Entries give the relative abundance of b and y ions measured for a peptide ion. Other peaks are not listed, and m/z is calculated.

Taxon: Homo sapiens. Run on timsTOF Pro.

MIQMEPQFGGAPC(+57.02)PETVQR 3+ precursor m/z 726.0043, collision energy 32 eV
729.389 58 y6
986.472 60 y8
1114.531 100 y10
1190.533 56 b11
1318.621 70 y12

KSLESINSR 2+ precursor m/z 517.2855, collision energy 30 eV
329.218 16 b3
376.194 3 y3
489.278 7 y4
545.293 13 b5
576.310 36 y5
705.353 41 y6
772.420 7 b7
818.437 60 y7
859.452 1 b8
905.469 100 y8

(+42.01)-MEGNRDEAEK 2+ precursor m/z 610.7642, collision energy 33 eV
630.266 97 b5
745.293 57 b6
861.406 69 y7
874.336 100 b7
918.428 64 y8
945.373 83 b8
1074.416 29 b9

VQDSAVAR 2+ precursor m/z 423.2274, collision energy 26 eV
416.262 100 y4
503.294 55 y5
600.299 46 b6
618.321 84 y6
671.336 58 b7
746.379 51 y7

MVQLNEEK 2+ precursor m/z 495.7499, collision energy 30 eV
405.198 100 y3
519.241 67 y4
632.325 55 y5
760.384 92 y6
859.452 88 y7

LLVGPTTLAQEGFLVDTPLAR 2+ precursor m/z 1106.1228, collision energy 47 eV
456.293 45 y4
557.341 71 y5
581.366 58 b6
672.367 37 y6
771.436 40 y7
795.497 79 b8
866.535 38 b9
884.520 55 y8
1031.588 34 y9
1088.610 48 y10
1123.636 34 b11
1217.652 100 y11
1345.711 71 y12
1529.832 27 y14

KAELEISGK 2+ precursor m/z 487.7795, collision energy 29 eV
204.134 87 y2
291.166 89 y3
404.250 43 y4
442.266 42 b4
533.293 68 y5
571.309 40 b5
646.377 45 y6
684.393 26 b6
771.425 32 b7
775.420 77 y7
828.446 51 b8
846.457 100 y8

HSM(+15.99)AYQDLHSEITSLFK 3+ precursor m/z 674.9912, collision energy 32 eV
294.181 54 y2
407.265 42 y3
443.171 39 b4
531.285 51 y9++
587.827 79 y10++
645.340 97 y11++
658.272 82 b11++
708.429 42 y6
714.814 50 b12++
765.338 100 b13++
837.472 48 y7
849.320 22 b7
899.938 45 y15++
924.504 31 y8
943.454 67 y16++
962.404 66 b8
1061.563 56 y9
1186.495 32 b10

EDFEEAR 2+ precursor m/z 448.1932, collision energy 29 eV
245.077 33 b2
246.156 75 y2
375.199 93 y3
504.241 100 y4
521.188 2 b4
651.310 73 y5
766.337 55 y6

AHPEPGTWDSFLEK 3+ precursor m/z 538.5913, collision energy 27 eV
276.155 45 y2
306.156 40 b3
345.664 43 b7++
389.239 58 y3
435.199 100 b4
462.727 48 y7++
513.251 42 y8++
532.251 70 b5
536.308 41 y4
589.273 81 b6
590.288 36 y10++
623.340 83 y5
654.809 62 y11++
690.321 9 b7
703.335 32 y12++
738.367 72 y6
876.400 24 b8
924.446 32 y7
991.427 15 b9
1025.494 10 y8
1078.459 25 b10
1082.515 34 y9
1225.527 11 b11

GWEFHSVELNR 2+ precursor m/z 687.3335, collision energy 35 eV
373.151 63 b3
531.289 57 y4
630.357 53 y5
657.278 34 b5
717.389 100 y6
744.310 49 b6
843.378 37 b7
854.448 57 y7
1001.516 66 y8
1130.559 57 y9